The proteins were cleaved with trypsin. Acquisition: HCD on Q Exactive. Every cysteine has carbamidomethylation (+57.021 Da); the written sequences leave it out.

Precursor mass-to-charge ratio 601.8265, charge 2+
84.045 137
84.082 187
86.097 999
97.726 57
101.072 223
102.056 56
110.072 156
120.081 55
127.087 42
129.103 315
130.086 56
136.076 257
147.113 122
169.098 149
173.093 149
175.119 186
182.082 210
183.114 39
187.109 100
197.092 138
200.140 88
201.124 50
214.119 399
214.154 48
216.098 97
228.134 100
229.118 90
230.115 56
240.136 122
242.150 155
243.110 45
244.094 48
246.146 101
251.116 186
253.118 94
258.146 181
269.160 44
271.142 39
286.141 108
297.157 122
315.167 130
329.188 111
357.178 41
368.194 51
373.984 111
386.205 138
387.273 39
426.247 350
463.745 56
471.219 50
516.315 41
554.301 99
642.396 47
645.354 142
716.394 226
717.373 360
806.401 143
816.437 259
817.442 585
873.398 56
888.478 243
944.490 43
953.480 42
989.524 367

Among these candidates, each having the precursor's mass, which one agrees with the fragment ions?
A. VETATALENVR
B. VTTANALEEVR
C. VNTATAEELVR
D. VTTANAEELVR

C, i.e. VNTATAEELVR. The matched b and y ions number 2 for A, 4 for B, 11 for C and 6 for D.

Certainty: 0.99
Peak labels: E-H2O immonium at 84.045, L/I immonium at 86.097, E immonium at 102.056, y1 at 175.119, b2-NH3 at 197.092, b2 at 214.119, b3-H2O at 297.157, b3 at 315.167, b4-H2O at 368.194, b4 at 386.205, y3 at 387.273, y4 at 516.315, y5 at 645.354, y6 at 716.394, y7 at 817.442, y8 at 888.478, y9 at 989.524